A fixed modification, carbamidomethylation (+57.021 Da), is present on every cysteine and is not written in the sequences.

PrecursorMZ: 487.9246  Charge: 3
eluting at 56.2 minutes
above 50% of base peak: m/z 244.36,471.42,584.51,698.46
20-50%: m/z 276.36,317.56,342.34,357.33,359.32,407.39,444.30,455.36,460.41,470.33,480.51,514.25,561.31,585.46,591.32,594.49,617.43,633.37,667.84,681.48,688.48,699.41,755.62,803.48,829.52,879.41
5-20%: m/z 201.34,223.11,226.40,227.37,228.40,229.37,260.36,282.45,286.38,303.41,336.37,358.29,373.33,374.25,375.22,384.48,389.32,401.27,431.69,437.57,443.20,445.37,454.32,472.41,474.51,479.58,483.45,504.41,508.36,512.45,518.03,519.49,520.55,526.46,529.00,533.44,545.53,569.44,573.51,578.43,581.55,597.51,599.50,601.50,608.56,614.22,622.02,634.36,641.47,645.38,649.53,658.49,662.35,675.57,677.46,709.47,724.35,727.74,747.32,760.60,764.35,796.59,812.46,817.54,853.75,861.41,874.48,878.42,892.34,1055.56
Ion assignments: y4 (471.42) | y2 (244.36) | y6 (698.46) | y5 (584.51) | b5 (633.37) | b3 (407.39) | y7 (829.52) | y3 (357.33) | y6+i (699.41) | b2 (276.36) | y5+i (585.46) | b5+i (634.36) | b6 (764.35) | y4+i (472.41) | b4 (504.41) | b3-18 (389.32) | y9 (1055.56) | b7 (878.42)
Best match: FKMPEMNINLPK
Confidence: 99%
Modified residues: none
Molecular formula: C66H108N16O17S2
Error: -0.0 ppm
Backbone bonds with an ion: 9 of 11
Protein: Neuroblast differentiation-associated protein AHNAK (AHNAK, A0ABM5F573)
Position in protein: 3524-3535
Organism: Pogona vitticeps
Neutral mass: 1460.752 Da
Residues the ladder does not order: F1-K2, P11-K12

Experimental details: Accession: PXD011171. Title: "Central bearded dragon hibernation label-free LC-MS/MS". Derived from Pogona vitticeps. Protein digestion was performed with trypsin. Note that the instrument was Orbitrap Fusion Lumos. Fragments were measured at unit resolution, so match them within 0.5 m/z.